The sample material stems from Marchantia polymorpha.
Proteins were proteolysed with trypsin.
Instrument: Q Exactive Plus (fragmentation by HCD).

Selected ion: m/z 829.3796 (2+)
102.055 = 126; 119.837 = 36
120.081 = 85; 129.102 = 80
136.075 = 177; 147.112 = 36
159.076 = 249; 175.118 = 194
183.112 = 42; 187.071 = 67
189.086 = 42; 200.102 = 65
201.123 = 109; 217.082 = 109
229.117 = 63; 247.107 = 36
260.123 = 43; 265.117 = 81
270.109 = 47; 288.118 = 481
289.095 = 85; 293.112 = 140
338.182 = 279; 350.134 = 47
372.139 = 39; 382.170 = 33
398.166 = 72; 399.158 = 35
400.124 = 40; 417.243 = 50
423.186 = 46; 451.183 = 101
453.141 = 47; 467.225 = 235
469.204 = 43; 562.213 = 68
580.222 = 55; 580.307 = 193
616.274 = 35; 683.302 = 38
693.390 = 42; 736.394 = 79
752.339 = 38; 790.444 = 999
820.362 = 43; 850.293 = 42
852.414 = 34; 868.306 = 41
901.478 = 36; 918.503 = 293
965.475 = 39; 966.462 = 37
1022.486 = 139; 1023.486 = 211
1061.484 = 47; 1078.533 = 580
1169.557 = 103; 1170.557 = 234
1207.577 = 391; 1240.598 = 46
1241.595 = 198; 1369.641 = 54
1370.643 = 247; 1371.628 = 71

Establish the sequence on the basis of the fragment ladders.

The neutral mass of the precursor (m/z 829.3796, 2+) is 1656.745 Da.

The y ladder begins at 19.018 (water plus a proton) and is read from the C-terminus:
y1 175.118: +156.100 = R
y2 338.182: +163.064 = Y
y3 467.225: +129.043 = E
y4 580.307: +113.082 = L/I
y5 693.390: +113.083 = L/I
y6 790.444: +97.054 = P
y7 918.503: +128.059 = Q
y8 1078.533: +160.030 = C(+57.02)
y9 1207.577: +129.044 = E
y10 1370.643: +163.066 = Y
MH+ exceeds the last y ion by 287.11, corresponding to a gap that may be T + W (this step gives no order)

b-ion ladder, read starting at the N-terminus, from a single proton (1.007):
b2 159.076: +158.069 = a gap that may be A + S, or G + T (this step gives no order)
b3 288.118: +129.042 = E
b4 451.183: +163.065 = Y
b5 580.222: +129.039 = E
b7 868.306: +288.084 = a gap that may be C(+57.02) + Q (this step gives no order)

From these steps alone: [gap 158.069]EYEC(cam)QPLLEYR. L is written for L/I.

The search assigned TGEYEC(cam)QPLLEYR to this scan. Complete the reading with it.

158.069 Da is TG, whose residues add up to 158.069.
Calculated mass 1656.745 Da; observed 1656.745 Da.

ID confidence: very high
Ions assigned: 102.055 [imm. E], 136.075 [imm. Y], 159.076 [b2+], 175.118 [y1+], 187.071 [internal GE], 260.123 [a3+], 265.117 [internal EY-CO], 270.109 [b3-H2O+], 288.118 [b3+], 289.095 [internal C(cam)Q], 293.112 [internal EY], 338.182 [y2+], 350.134 [internal GEY], 423.186 [a4+], 451.183 [b4+], 453.141 [internal YEC(cam)], 467.225 [y3+], 562.213 [b5-H2O+], 580.222 [b5+], 580.307 [y4+], 693.390 [y5+], 790.444 [y6+], 850.293 [b7-H2O+], 868.306 [b7+], 901.478 [y7-NH3+], 918.503 [y7+], 1078.533 [y8+], 1207.577 [y9+], 1370.643 [y10+]
Another precursor seems to contribute: SEAGAAFGNDGVYLER/2 at m/z 828.39, with 217.082 [b2+], 417.243 [y3+], 736.394 [y6+], 1022.486 [y9+], 1169.557 [y10+], 1240.598 [y11+]